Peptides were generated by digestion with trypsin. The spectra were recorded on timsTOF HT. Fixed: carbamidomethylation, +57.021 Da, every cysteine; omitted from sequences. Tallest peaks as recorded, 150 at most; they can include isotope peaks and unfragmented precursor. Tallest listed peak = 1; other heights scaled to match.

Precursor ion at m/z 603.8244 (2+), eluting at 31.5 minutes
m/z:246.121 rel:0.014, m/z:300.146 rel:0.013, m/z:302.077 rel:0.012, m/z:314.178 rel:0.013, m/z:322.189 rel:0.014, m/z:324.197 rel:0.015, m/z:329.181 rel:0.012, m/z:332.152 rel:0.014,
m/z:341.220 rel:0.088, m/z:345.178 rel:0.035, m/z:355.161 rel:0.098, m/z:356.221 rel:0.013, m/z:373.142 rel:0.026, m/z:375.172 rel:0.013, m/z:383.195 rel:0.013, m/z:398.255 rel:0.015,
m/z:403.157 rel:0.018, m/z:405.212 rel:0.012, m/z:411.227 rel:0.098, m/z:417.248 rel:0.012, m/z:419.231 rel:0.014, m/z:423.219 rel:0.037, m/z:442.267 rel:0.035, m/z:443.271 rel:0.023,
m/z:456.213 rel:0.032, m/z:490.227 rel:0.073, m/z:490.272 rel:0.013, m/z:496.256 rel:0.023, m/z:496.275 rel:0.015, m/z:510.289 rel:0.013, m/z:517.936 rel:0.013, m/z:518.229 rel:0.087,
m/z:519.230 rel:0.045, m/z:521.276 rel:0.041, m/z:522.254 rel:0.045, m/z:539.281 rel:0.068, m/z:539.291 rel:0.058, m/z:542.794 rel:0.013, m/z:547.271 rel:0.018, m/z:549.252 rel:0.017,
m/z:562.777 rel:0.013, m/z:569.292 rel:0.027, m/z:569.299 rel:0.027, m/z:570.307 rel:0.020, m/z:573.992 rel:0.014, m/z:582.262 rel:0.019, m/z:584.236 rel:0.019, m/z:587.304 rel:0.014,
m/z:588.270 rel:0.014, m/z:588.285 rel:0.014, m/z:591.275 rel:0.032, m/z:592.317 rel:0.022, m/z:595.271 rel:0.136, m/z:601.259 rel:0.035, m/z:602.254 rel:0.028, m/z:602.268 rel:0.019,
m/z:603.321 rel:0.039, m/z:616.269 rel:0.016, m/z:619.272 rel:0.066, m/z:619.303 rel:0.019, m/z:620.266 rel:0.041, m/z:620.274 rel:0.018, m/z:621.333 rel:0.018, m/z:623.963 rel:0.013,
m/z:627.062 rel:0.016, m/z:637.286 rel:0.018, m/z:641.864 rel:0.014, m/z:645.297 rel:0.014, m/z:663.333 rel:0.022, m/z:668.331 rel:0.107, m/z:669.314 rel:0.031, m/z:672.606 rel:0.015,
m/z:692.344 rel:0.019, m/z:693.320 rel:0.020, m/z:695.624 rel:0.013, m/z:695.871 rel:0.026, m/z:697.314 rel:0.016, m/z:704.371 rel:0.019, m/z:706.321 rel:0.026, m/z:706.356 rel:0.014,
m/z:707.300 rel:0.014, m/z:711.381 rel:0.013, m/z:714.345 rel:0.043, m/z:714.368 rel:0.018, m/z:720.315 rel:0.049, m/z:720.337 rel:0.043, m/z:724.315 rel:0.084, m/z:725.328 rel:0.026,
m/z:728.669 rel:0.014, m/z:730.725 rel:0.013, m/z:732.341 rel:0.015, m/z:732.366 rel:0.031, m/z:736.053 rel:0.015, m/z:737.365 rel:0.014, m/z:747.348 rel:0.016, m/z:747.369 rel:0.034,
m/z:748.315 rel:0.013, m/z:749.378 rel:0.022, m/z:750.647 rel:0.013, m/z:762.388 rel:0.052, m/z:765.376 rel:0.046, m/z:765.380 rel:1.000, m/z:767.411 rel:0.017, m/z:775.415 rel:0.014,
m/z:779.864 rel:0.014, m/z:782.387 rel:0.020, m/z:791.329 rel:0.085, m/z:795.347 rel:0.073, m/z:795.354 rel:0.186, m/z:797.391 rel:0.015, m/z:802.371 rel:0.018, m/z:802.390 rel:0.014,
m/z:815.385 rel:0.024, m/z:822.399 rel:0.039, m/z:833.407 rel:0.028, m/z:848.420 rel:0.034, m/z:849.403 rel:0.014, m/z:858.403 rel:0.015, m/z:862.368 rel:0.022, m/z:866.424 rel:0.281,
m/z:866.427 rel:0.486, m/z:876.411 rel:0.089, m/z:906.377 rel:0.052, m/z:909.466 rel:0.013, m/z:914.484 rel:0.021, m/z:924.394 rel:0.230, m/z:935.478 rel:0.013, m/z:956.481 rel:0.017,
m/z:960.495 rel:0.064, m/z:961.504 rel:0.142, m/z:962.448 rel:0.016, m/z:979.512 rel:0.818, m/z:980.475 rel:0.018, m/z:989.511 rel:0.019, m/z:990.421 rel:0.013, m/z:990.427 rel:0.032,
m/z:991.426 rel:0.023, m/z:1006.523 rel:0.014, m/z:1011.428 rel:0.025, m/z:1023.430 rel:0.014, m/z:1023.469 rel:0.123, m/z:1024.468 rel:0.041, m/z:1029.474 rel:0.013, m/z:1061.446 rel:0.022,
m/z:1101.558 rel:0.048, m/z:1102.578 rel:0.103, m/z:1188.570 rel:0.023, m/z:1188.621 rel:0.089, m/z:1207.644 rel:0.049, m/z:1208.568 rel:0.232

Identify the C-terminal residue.
Lysine (K).

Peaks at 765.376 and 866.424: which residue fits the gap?
The spacing comes out at 101.048. That corresponds to threonine (T), residue mass 101.048.

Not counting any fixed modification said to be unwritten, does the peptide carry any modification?
No modifications to list.

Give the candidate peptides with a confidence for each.
NILTPEQYTK
Estimated confidence: high, 99%

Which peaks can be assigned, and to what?
b3-NH3: 324.20
b3: 341.22
internal PEQ: 355.16
y6++: 383.20
y3: 411.23
b4: 442.27
internal TPEQ: 456.21
internal PEQY: 518.23
internal PEQY isotope: 519.23
y4-H2O: 521.28
y4-NH3: 522.25
y4: 539.28
internal PEQYT: 619.27
internal PEQYT isotope: 620.27
y5: 668.33
y6-H2O: 747.37
y6: 765.38
y7-H2O: 848.42
y7-NH3: 849.40
y7: 866.42
y8-H2O: 961.50
y8: 979.51
Probable co-eluting peptide: ALVEAEGDFEK, 2+, precursor 604.30. Ions: y5 595.27, y6 724.32, y7 795.35, y8 924.39, y9 1023.47